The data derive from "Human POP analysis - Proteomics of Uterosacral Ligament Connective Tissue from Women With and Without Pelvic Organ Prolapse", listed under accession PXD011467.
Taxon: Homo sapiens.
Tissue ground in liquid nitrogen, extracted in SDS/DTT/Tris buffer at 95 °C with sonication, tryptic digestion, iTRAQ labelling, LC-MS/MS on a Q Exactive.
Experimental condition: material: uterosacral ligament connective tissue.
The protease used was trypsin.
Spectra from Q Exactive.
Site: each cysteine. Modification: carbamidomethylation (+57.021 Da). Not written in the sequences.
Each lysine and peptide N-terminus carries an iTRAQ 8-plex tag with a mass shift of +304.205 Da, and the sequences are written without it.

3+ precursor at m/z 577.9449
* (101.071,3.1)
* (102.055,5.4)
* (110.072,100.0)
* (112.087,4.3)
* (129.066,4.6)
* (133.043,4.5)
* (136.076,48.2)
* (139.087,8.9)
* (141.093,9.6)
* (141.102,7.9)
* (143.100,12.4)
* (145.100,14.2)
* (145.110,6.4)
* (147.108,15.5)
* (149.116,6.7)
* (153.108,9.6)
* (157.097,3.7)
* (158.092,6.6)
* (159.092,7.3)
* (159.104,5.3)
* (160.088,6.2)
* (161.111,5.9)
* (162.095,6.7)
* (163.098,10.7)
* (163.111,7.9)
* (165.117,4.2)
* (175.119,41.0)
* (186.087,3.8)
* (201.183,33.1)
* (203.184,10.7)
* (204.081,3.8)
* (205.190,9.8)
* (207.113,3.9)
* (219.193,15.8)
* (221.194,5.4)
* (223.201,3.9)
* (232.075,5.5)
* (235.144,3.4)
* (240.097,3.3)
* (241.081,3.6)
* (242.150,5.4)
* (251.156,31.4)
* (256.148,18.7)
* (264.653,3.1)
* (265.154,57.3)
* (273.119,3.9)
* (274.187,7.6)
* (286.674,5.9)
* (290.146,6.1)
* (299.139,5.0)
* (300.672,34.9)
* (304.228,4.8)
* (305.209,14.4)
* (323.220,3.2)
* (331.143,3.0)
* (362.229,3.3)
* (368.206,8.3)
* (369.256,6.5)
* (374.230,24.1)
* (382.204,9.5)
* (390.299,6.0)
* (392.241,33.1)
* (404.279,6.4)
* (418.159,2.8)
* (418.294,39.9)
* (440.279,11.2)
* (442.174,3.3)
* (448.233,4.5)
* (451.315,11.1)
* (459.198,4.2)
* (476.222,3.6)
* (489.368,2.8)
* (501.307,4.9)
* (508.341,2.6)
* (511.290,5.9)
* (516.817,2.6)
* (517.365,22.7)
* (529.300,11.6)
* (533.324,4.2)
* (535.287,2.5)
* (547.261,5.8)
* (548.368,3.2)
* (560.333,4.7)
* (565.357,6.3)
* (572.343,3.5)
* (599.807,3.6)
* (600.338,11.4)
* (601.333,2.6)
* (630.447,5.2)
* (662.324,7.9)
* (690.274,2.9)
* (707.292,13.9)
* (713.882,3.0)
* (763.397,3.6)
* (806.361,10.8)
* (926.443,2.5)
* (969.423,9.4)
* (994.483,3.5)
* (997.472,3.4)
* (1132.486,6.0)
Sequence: SHAYYVCAWDR 0.99
Precursor mass error: -0.8 ppm | Matched intensity: 49% | Bond coverage: 10 of 10 | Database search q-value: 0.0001 | Organism: Homo sapiens | Order not fixed by the main ion series: none
Assignments: {"110.072": "imm. H", "112.087": "imm. R-NH3", "133.043": "imm. C(cam)", "136.076": "imm. Y", "158.092": "y1-NH3", "159.092": "imm. W", "175.119": "y1", "204.081": "CA-CO internal", "232.075": "CA internal", "256.148": "b2-H2O^2+", "265.154": "b2^2+", "273.119": "y2-NH3", "290.146": "y2", "300.672": "b3^2+", "305.209": "cleaved tag", "331.143": "VCA internal", "382.204": "b4^2+", "392.241": "b1", "459.198": "y3-NH3", "476.222": "y3", "501.307": "a2", "511.290": "b2-H2O", "529.300": "b2", "547.261": "y4", "572.343": "a3", "600.338": "b3", "690.274": "y5-NH3", "707.292": "y5", "763.397": "b4", "806.361": "y6", "969.423": "y7", "1132.486": "y8"}